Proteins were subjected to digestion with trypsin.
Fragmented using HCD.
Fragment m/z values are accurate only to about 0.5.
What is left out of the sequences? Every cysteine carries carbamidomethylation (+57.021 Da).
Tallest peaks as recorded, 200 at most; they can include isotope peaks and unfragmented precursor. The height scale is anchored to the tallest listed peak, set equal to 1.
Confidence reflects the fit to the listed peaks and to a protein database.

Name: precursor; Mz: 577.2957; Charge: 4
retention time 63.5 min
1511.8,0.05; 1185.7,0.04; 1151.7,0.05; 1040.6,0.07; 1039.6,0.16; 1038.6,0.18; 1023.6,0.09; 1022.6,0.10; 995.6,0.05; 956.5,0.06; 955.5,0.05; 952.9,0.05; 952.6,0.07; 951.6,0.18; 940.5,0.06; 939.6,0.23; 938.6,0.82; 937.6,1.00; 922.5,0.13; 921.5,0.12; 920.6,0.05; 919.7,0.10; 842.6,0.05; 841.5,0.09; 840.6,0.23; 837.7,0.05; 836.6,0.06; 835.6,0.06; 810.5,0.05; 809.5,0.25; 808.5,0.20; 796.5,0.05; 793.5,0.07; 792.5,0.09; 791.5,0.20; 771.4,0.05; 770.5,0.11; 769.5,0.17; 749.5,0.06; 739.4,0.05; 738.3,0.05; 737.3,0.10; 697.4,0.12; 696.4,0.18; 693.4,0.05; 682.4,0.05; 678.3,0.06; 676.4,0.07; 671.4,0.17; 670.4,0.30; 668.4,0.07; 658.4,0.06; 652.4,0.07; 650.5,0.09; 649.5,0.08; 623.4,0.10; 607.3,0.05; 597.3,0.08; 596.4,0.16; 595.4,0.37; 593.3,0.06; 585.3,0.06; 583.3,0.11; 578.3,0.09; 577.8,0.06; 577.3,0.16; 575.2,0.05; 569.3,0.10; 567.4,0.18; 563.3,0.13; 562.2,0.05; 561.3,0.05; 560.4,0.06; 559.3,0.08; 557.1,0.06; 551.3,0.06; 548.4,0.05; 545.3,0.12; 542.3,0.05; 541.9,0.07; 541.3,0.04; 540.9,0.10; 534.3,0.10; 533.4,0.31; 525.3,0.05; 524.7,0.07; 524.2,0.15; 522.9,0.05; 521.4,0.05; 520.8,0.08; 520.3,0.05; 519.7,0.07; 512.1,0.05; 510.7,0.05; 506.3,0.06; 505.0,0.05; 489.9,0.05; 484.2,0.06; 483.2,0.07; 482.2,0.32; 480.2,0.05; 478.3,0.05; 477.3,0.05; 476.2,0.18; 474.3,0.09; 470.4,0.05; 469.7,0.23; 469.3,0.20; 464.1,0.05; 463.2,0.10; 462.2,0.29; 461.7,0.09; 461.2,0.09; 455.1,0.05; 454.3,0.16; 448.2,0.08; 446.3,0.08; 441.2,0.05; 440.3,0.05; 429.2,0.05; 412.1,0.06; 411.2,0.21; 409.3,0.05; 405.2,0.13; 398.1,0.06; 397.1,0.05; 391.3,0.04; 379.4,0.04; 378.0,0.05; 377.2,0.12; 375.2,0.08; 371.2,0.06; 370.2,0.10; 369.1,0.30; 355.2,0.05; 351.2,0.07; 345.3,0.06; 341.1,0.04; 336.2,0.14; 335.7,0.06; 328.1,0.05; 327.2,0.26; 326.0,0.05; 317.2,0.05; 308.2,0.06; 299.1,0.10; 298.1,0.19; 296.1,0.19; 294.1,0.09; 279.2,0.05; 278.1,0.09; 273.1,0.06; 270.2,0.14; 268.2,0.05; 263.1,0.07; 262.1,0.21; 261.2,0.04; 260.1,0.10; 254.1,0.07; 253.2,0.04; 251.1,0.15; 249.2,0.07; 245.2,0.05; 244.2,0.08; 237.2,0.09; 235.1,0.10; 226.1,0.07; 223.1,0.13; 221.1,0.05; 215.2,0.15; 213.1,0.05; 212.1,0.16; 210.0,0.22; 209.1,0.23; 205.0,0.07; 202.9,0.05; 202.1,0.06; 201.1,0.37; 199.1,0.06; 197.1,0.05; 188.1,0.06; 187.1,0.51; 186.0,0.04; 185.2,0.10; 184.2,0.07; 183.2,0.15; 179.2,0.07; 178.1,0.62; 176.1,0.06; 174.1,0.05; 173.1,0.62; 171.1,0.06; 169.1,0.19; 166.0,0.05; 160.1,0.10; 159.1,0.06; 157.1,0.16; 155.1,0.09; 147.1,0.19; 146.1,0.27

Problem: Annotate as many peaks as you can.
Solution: 147.1 [y1+], 173.1 [a2+], 183.2 [b2-H2O+], 201.1 [b2+], 244.2 [y2-H2O+], 262.1 [y2+], 375.2 [y3+], 462.2 [y4+], 463.2 [y4+ M+1], 469.3 [y9++], 533.4 [y5+], 534.3 [y5+ M+1], 545.3 [b5+], 593.3 [y11++], 652.4 [y6-H2O+], 670.4 [y6+], 671.4 [y6+ M+1], 682.4 [b6+], 769.5 [y7+], 770.5 [y7+ M+1], 840.6 [y8+], 841.5 [y8+ M+1], 937.6 [y9+], 1038.6 [y10+], 1185.7 [y11+], 1511.8 [y14+]

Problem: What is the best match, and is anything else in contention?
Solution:
#1 VTLACHLPNDFTPAVHASLDK (0.99)

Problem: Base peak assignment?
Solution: The annotation at m/z 937.6 is y9+, which stands for the last 9 residues (PAVHASLDK), charge 1+.

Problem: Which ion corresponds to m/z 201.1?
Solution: You are looking at b2+ at m/z 201.1, which corresponds to the first 2 residues (VT), charge 1+.

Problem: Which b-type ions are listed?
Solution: b2, b5 and b6.

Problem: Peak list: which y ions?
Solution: y1, y2, y3, y4, y5, y6, y7, y8, y9, y10, y11 and y14.